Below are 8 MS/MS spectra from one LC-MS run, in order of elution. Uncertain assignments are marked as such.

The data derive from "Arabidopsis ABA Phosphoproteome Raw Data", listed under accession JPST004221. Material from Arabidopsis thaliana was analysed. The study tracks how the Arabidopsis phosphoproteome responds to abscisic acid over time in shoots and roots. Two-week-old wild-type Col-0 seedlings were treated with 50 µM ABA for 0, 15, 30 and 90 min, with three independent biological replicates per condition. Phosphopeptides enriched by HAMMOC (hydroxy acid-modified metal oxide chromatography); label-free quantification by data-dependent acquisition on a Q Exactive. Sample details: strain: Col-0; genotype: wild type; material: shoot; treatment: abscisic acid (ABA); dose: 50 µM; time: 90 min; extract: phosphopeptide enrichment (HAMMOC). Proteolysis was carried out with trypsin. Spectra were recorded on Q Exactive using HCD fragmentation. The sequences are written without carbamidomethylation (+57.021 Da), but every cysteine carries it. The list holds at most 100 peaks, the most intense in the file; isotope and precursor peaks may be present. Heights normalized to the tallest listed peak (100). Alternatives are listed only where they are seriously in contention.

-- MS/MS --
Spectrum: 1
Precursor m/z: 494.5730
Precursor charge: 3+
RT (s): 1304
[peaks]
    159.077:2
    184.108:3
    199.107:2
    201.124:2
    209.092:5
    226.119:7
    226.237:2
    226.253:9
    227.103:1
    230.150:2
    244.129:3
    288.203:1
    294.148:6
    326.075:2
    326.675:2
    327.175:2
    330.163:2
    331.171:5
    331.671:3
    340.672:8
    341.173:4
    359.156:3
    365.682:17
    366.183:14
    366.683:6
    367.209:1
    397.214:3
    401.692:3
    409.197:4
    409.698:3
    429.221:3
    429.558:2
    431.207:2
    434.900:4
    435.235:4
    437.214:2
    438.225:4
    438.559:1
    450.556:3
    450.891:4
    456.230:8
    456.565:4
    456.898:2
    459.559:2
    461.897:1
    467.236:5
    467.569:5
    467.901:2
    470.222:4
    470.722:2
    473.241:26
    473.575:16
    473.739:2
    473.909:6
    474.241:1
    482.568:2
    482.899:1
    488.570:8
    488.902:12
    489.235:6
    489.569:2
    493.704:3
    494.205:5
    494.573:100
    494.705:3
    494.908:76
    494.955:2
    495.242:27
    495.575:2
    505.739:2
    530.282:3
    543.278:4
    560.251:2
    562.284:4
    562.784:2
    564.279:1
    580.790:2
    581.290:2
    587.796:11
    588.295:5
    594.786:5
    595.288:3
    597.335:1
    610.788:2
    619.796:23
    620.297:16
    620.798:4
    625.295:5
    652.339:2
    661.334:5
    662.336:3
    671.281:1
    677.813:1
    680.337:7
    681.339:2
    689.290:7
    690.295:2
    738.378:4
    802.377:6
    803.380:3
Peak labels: 294.148 = y2 +M[Oxidation]K, 431.207 = y3 +H, 560.251 = y4 +E, 689.290 = y5 +E, 802.377 = y6 +I, 401.692 = y6++, 470.222 = y7++ +H, 505.739 = y8++ +A, 562.284 = y9++ +L, 619.796 = y10++ +D, 456.230 = y11+++ +K, 244.129 = b2 +DK, 359.156 = b3 +D, 543.278 = b5 +LA, 680.337 = b6 +H, 340.672 = b6++, 397.214 = b7++ +I, 594.786 = b10++ +EEH, 230.150 = y2-CH4SO, 367.209 = y3-CH4SO, 625.295 = y5-CH4SO, 671.281 = y5-H2O, 738.378 = y6-CH4SO, 438.225 = y7-CH4SO++, 473.739 = y8-CH4SO++, 530.282 = y9-CH4SO++, 587.796 = y10-CH4SO++, 610.788 = y10-H2O++, 226.119 = b2-H2O, 227.103 = b2-NH3, 652.339 = a6, 473.241 = prec-CH4SO+++, 488.570 = prec-H2O+++, 488.902 = prec-NH3+++, 494.573 = prec+++, 437.214 = internal DLAH, 341.173 = b6++ isotope, 456.565 = y11+++ isotope, 456.898 = y11+++ 2nd isotope, 470.722 = y7++ isotope, 473.575 = prec-CH4SO+++ isotope, 473.909 = prec-CH4SO+++ 2nd isotope, 474.241 = prec-CH4SO+++ 3rd isotope, 489.235 = prec-NH3+++ isotope, 489.569 = prec-NH3+++ 2nd isotope, 494.908 = prec+++ isotope, 495.242 = prec+++ 2nd isotope, 495.575 = prec+++ 3rd isotope, 562.784 = y9++ isotope, 588.295 = y10-CH4SO++ isotope, 595.288 = b10++ isotope, 620.297 = y10++ isotope, 620.798 = y10++ 2nd isotope, 681.339 = b6 isotope, 690.295 = y5 isotope, 803.380 = y6 isotope
Best candidate: DKDLAHIEEHM[Oxidation]K
Chance of being right: 99%
Could also be: n/a

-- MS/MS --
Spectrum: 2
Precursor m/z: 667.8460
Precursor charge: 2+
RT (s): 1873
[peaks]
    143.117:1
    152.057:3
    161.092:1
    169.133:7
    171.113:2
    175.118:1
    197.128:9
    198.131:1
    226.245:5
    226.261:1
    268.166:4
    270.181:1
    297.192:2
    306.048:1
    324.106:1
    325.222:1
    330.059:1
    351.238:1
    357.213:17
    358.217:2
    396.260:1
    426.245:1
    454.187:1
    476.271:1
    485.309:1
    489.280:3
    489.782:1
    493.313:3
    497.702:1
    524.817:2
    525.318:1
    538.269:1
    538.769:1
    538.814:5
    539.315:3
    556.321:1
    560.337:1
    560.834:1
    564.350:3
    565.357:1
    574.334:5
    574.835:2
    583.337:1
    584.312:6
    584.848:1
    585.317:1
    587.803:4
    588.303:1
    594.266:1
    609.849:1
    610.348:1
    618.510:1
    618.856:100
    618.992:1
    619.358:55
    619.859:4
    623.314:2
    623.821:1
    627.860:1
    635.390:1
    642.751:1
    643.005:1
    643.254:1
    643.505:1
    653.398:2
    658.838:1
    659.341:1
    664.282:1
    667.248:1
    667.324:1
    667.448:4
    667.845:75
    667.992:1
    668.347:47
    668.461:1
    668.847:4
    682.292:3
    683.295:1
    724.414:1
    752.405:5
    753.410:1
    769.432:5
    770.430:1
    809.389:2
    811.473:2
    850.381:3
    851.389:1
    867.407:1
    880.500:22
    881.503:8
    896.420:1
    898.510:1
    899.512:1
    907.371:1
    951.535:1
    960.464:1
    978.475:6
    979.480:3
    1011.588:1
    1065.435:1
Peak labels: 161.092 = y2 +AA, 357.213 = y4 +PV, 485.309 = y5 +K, 653.398 = y7 +PA, 811.473 = y9 +SA, 1011.588 = y11 +LS, 324.106 = b2 +S[Phospho]R, 682.292 = b6, 850.381 = b8 +PA, 978.475 = b9 +K, 538.269 = b10++ +P, 587.803 = b11++ +V, 426.245 = b4-H3PO4, 584.312 = b6-H3PO4, 664.282 = b6-H2O, 752.405 = b8-H3PO4, 880.500 = b9-H3PO4, 960.464 = b9-H2O, 489.280 = b10-H3PO4++, 538.814 = b11-H3PO4++, 574.334 = b12-H3PO4++, 618.856 = prec-H3PO4++, 658.838 = prec-H2O++, 667.845 = prec++, 143.117 = internal VA-CO, 169.133 = internal PV-CO, 171.113 = internal VA, 197.128 = internal PV, 268.166 = internal PVA, 297.192 = internal PAK, 325.222 = internal KPV, 396.260 = internal AKPV, 493.313 = internal PAKPV, 564.350 = internal PAKPVA, 198.131 = internal PV isotope, 358.217 = y4 isotope, 489.782 = b10-H3PO4++ isotope, 538.769 = b10++ isotope, 539.315 = b11-H3PO4++ isotope, 565.357 = internal PAKPVA isotope, 574.835 = b12-H3PO4++ isotope, 585.317 = b6-H3PO4 isotope, 588.303 = b11++ isotope, 619.358 = prec-H3PO4++ isotope, 619.859 = prec-H3PO4++ 2nd isotope, 659.341 = prec-H2O++ isotope, 668.347 = prec++ isotope, 668.847 = prec++ 2nd isotope, 683.295 = b6 isotope, 753.410 = b8-H3PO4 isotope, 851.389 = b8 isotope, 881.503 = b9-H3PO4 isotope, 979.480 = b9 isotope
Best candidate: S[Phospho]RLSSAPAKPVAA
Chance of being right: 99%
Could also be: n/a

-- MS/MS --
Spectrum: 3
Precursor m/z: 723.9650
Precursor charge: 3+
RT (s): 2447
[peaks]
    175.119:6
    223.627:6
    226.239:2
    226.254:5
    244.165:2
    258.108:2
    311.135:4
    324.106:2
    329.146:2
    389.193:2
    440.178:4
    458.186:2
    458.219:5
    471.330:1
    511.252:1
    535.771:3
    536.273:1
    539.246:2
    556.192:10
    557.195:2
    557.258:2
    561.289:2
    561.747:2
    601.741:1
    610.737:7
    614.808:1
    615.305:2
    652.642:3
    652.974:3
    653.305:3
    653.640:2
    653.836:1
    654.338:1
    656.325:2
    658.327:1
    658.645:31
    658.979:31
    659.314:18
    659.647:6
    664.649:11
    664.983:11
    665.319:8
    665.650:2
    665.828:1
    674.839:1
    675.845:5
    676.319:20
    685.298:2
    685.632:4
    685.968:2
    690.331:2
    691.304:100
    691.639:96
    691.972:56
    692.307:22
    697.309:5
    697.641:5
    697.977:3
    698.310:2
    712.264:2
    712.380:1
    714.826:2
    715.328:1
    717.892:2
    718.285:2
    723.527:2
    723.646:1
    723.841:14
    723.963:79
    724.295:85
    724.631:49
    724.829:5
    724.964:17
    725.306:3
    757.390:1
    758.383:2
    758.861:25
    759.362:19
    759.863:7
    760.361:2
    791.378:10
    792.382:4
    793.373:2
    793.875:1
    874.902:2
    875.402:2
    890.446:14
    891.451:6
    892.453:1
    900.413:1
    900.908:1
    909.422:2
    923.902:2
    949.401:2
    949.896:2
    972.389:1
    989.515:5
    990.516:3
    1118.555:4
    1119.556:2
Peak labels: 175.119 = y1 +R, 223.627 = y3++ +RD, 658.327 = y5 +PD, 535.771 = y11++, 758.861 = y15++, 324.106 = b2 +RS[Phospho], 793.373 = y16-H3PO4++, 874.902 = y17-H3PO4++, 389.193 = b3-H3PO4, 556.192 = b4-H3PO4, 712.264 = b13-H2O++, 949.401 = b18-H3PO4++, 691.304 = prec-H3PO4+++, 718.285 = prec-NH3+++, 723.963 = prec+++, 258.108 = internal EGA, 329.146 = internal EGAA, 536.273 = y11++ isotope, 557.195 = b4-H3PO4 isotope, 691.639 = prec-H3PO4+++ isotope, 691.972 = prec-H3PO4+++ 2nd isotope, 692.307 = prec-H3PO4+++ 3rd isotope, 724.295 = prec+++ isotope, 724.631 = prec+++ 2nd isotope, 724.964 = prec+++ 3rd isotope, 759.362 = y15++ isotope, 759.863 = y15++ 2nd isotope, 760.361 = y15++ 3rd isotope, 793.875 = y16-H3PO4++ isotope, 875.402 = y17-H3PO4++ isotope, 949.896 = b18-H3PO4++ isotope
Best candidate: RS[Phospho]YS[Phospho]PGYEGAAAAAPDRDR
Chance of being right: 90%
Could also be: n/a

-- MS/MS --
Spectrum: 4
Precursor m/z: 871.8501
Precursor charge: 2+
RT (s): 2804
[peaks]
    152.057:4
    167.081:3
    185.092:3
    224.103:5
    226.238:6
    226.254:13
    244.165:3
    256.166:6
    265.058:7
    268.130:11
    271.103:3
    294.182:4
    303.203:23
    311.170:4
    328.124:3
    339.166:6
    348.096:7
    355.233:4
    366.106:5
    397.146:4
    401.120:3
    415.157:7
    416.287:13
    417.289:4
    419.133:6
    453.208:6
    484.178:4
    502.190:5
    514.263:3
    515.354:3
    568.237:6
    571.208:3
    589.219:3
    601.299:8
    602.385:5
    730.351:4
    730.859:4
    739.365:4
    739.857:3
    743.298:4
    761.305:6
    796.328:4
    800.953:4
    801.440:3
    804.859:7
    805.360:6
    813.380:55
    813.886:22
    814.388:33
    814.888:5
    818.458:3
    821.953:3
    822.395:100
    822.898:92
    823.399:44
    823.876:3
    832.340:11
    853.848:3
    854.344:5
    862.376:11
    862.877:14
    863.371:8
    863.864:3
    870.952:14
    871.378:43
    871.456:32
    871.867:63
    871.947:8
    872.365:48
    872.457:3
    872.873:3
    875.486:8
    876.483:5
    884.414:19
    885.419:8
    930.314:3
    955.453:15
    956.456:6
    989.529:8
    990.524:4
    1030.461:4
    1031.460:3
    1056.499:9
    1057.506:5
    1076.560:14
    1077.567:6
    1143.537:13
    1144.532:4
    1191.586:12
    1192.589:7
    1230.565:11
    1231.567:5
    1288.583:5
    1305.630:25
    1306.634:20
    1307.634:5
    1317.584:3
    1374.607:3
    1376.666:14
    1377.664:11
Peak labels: 294.182 = y2 +FK, 514.263 = y4 +GY, 601.299 = y5 +S, 813.380 = y7 +PD, 884.414 = y8 +A, 955.453 = y9 +A, 1056.499 = y10 +T, 1143.537 = y11 +S, 1230.565 = y12 +S, 1317.584 = y13 +S, 1374.607 = y14 +G, 930.314 = b11, 271.103 = b4-H3PO4, 328.124 = b5-H3PO4, 415.157 = b6-H3PO4, 502.190 = b7-H3PO4, 589.219 = b8-H3PO4, 761.305 = b10-H3PO4, 832.340 = b11-H3PO4, 814.388 = y7 isotope, 885.419 = y8 isotope, 956.456 = y9 isotope, 1057.506 = y10 isotope, 1144.532 = y11 isotope, 1231.567 = y12 isotope
Best candidate: GSGS[Phospho]GSSSTAAPDSGYFK
Chance of being right: 80%
Could also be: GS[Phospho]GSGSSSTAAPDSGYFK, probability 15%

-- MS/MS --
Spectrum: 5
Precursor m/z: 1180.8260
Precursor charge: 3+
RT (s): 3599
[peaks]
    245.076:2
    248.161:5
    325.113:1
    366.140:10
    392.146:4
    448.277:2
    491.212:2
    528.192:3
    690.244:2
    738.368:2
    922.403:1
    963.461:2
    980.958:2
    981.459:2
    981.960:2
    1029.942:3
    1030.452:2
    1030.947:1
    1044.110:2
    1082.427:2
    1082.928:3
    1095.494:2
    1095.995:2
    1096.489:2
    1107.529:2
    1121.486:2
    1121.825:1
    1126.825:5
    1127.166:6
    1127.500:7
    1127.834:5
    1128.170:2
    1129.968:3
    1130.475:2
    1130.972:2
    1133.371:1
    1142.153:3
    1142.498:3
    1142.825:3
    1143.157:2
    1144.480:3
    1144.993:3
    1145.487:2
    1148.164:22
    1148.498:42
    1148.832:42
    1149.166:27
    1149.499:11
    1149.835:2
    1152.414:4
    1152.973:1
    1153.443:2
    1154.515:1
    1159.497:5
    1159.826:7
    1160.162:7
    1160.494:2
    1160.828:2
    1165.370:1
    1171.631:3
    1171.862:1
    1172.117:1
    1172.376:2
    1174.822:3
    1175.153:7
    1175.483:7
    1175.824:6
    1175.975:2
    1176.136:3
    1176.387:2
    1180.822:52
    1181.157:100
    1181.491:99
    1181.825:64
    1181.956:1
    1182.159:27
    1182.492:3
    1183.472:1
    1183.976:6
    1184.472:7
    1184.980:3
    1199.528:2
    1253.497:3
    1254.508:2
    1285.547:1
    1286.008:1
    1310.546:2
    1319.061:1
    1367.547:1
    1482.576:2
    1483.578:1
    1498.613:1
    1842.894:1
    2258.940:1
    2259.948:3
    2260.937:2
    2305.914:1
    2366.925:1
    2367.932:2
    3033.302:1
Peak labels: 248.161 = y2 +TK, 448.277 = y4 +TV, 963.461 = y8, 738.368 = y12++, 1029.942 = y17++, 1144.480 = y20++ +GGD, 922.403 = b8, 1253.497 = b11 +ESD, 1367.547 = b13 +GG, 1482.576 = b14 +D, 980.958 = y17-H3PO4++, 1095.494 = y20-H3PO4++, 1148.164 = prec-H3PO4+++, 1174.822 = prec-H2O+++, 1180.822 = prec+++, 981.459 = y17-H3PO4++ isotope, 981.960 = y17-H3PO4++ 2nd isotope, 1030.452 = y17++ isotope, 1030.947 = y17++ 2nd isotope, 1095.995 = y20-H3PO4++ isotope, 1096.489 = y20-H3PO4++ 2nd isotope, 1148.498 = prec-H3PO4+++ isotope, 1148.832 = prec-H3PO4+++ 2nd isotope, 1149.166 = prec-H3PO4+++ 3rd isotope, 1175.153 = prec-H2O+++ isotope, 1175.483 = prec-H2O+++ 2nd isotope, 1175.824 = prec-H2O+++ 3rd isotope, 1181.157 = prec+++ isotope, 1181.491 = prec+++ 2nd isotope, 1181.825 = prec+++ 3rd isotope, 1254.508 = b11 isotope, 1483.578 = b14 isotope
Best candidate: ALESMM[Oxidation]KDESDGGDGETES[Phospho]QRLDEEEQTVTK
Chance of being right: 50%
Could also be: ALESM[Oxidation]MKDESDGGDGET[Phospho]ESQRLDEEEQTVTK, probability 30%; ALESMM[Oxidation]KDESDGGDGET[Phospho]ESQRLDEEEQTVTK, probability 20%

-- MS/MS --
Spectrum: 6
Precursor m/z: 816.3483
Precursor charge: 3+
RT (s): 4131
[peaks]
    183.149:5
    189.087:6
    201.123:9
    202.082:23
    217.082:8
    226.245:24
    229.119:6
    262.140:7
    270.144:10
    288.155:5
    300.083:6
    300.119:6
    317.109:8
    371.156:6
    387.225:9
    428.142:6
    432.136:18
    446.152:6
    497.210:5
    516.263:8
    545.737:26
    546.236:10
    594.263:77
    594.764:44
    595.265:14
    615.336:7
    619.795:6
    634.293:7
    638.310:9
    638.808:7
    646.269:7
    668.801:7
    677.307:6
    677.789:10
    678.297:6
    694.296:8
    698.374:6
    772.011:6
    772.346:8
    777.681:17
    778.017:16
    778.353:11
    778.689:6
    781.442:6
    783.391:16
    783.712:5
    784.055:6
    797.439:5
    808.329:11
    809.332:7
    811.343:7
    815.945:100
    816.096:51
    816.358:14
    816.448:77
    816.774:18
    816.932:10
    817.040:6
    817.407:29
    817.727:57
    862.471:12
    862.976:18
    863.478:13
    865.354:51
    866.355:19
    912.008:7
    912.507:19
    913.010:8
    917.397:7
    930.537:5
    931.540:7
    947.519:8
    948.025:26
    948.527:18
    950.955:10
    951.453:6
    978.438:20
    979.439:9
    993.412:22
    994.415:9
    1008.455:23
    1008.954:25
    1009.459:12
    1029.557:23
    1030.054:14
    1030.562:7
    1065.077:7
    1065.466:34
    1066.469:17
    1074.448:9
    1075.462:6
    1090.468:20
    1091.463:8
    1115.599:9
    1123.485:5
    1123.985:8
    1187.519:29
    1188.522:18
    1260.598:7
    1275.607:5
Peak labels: 262.140 = y2 +DK, 694.296 = y6, 808.329 = y7 +N, 865.354 = y8 +G, 978.438 = y9 +L, 1065.466 = y10 +S, 1275.607 = y12 +PL, 638.310 = y12++, 1008.455 = y18++, 1123.485 = y20++ +DD, 202.082 = b2 +SN, 317.109 = b3 +D, 432.136 = b4 +D, 300.083 = b3-NH3, 1074.448 = b10-H3PO4, 811.343 = b15-H2O++, 638.808 = y12++ isotope, 809.332 = y7 isotope, 866.355 = y8 isotope, 979.439 = y9 isotope, 1008.954 = y18++ isotope, 1009.459 = y18++ 2nd isotope, 1066.469 = y10 isotope, 1123.985 = y20++ isotope
Best candidate: SNDDPFNKSS[Phospho]PLSLGNSSEEDK
Chance of being right: 70%
Could also be: SNDDPFNKS[Phospho]SPLSLGNSSEEDK, probability 30%

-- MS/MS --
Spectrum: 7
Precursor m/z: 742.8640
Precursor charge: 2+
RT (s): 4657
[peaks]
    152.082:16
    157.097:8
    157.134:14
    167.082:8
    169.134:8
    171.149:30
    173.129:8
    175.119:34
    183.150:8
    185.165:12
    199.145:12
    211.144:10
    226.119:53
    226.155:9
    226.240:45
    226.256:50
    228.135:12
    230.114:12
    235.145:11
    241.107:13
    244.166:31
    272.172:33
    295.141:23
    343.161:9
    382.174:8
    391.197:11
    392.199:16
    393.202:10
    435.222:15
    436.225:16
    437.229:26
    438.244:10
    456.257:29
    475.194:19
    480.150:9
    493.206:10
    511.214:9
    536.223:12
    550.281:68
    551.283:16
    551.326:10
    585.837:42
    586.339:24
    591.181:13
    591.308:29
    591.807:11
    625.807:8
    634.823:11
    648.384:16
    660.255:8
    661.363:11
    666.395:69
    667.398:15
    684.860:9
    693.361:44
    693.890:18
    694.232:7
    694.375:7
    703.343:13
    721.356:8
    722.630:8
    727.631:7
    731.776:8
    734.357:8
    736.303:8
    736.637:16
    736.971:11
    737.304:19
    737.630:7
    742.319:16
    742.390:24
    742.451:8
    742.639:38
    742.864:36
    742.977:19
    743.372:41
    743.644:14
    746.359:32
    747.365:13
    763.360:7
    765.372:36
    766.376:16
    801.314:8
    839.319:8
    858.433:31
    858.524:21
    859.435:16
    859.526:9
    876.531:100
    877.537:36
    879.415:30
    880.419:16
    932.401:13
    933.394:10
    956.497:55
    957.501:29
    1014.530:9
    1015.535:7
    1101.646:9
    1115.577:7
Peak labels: 175.119 = y1 +R, 272.172 = y2 +P, 456.257 = y4 +PS, 666.395 = y6 +PL, 876.531 = y8 +PL, 1101.646 = y10 +PQ, 551.326 = y10++, 634.823 = y11++ +S[Phospho], 438.244 = y4-H2O, 648.384 = y6-H2O, 858.524 = y8-H2O, 585.837 = y11-H3PO4++, 511.214 = b5-H3PO4, 591.181 = b5-H2O, 721.356 = b7-H3PO4, 801.314 = b7-H2O, 1115.577 = b11-H3PO4, 734.357 = prec-NH3++, 742.864 = prec++, 480.150 = internal SS[Phospho]PQ, 586.339 = y11-H3PO4++ isotope, 667.398 = y6 isotope, 743.372 = prec++ isotope, 859.526 = y8-H2O isotope, 877.537 = y8 isotope
Best candidate: ESS[Phospho]PQPLPLPSPR
Chance of being right: 50%
Could also be: ESSPQPLPLPS[Phospho]PR, probability 45%

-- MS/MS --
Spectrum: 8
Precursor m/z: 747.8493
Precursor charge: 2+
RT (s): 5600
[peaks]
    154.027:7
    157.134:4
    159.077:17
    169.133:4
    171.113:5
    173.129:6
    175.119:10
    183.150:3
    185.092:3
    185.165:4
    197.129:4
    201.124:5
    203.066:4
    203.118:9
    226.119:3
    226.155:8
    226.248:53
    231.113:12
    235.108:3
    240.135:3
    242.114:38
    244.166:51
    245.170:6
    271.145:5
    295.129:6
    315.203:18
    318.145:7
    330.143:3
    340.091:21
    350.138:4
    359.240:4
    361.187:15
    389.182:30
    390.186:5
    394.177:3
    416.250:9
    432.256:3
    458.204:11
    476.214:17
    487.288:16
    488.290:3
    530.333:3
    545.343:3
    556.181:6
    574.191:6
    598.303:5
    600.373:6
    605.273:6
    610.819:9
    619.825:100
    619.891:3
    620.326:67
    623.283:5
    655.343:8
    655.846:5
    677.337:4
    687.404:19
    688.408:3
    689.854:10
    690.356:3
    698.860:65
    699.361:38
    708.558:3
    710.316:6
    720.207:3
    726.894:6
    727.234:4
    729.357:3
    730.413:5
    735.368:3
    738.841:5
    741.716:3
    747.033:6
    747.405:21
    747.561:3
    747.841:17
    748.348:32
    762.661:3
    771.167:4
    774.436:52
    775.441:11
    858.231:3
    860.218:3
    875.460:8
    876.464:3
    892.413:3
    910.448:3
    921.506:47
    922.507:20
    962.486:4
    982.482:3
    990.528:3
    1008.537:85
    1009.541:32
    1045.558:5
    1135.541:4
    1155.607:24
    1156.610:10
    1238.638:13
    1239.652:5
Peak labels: 244.166 = y2 +PK, 315.203 = y3 +A, 416.250 = y4 +T, 487.288 = y5 +A, 600.373 = y6 +I, 687.404 = y7 +S, 774.436 = y8 +S, 921.506 = y9 +F, 1008.537 = y10 +S, 1155.607 = y11 +F, 159.077 = b2 +SA, 340.091 = b3 +T[Phospho], 574.191 = b5 +FS, 226.155 = y2-H2O, 990.528 = y10-H2O, 1238.638 = y12-H3PO4, 619.825 = y12-H3PO4++, 655.343 = y13-H3PO4++, 242.114 = b3-H3PO4, 389.182 = b4-H3PO4, 476.214 = b5-H3PO4, 556.181 = b5-H2O, 623.283 = b6-H3PO4, 710.316 = b7-H3PO4, 698.860 = prec-H3PO4++, 738.841 = prec-H2O++, 173.129 = internal SI-CO, 201.124 = internal SI, 235.108 = internal FS, 245.170 = y2 isotope, 390.186 = b4-H3PO4 isotope, 488.290 = y5 isotope, 620.326 = y12-H3PO4++ isotope, 655.846 = y13-H3PO4++ isotope, 688.408 = y7 isotope, 699.361 = prec-H3PO4++ isotope, 775.441 = y8 isotope, 922.507 = y9 isotope, 1009.541 = y10 isotope, 1156.610 = y11 isotope, 1239.652 = y12-H3PO4 isotope
Best candidate: SAT[Phospho]FSFSSIATAPK
Chance of being right: 99%
Could also be: n/a